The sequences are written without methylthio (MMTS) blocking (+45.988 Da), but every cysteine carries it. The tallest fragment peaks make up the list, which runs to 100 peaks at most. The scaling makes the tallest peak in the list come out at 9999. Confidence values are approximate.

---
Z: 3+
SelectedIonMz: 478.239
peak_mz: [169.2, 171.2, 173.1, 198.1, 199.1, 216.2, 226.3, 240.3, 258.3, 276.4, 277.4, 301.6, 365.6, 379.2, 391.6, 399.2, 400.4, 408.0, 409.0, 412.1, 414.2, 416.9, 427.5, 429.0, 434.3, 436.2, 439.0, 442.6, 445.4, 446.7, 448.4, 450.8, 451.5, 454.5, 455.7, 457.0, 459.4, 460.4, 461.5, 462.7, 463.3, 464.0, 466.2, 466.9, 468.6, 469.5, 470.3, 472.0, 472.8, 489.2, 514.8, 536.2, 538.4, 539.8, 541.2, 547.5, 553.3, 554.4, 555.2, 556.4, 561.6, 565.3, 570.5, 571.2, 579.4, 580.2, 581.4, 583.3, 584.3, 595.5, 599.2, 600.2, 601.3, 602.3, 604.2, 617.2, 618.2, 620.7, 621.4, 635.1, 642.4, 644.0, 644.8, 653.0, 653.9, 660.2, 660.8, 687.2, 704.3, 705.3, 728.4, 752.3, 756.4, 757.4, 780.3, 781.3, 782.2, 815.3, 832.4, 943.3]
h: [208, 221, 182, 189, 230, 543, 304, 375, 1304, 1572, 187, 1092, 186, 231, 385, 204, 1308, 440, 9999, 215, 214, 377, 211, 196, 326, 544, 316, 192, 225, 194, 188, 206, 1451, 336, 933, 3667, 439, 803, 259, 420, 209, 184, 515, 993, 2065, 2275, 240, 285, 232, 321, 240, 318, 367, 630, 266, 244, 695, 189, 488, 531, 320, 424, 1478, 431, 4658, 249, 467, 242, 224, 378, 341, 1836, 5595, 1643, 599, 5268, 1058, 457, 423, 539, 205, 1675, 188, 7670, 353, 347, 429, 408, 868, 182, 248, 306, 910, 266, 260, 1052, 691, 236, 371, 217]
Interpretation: KPEM[Oxidation]DSKPVEEK, probability 0.99
Mods: oxidation on M4
Molecular formula: C60H101N15O23S
Monoisotopic mass: 1431.6915 Da
Explained intensity: 51%
Protein match: Neurofilament heavy polypeptide-like protein (A0A7S5HG90)
Taxon: Bemisia tabaci
Fragment matches:
y2 276.4
y7++ 409.0
b10-H2O++ 570.5
b10++ 579.4
b5-NH3 600.2
y5 601.3
y5 M+1 602.3
b5 617.2
b5 M+1 618.2
b11++ or y11-H2O++ 644.0
y11++ 653.0
b6 704.3
b6 M+1 705.3
b7 832.4

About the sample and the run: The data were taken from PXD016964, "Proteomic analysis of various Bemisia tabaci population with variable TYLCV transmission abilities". Taxonomy: Bemisia tabaci. Sample conditions: material: whole adult insects; medium: cotton seedlings. Proteins were cut into peptides with trypsin. Spectra were acquired on LTQ Orbitrap Velos. Fragments were measured at unit resolution, so match them within 0.5 m/z.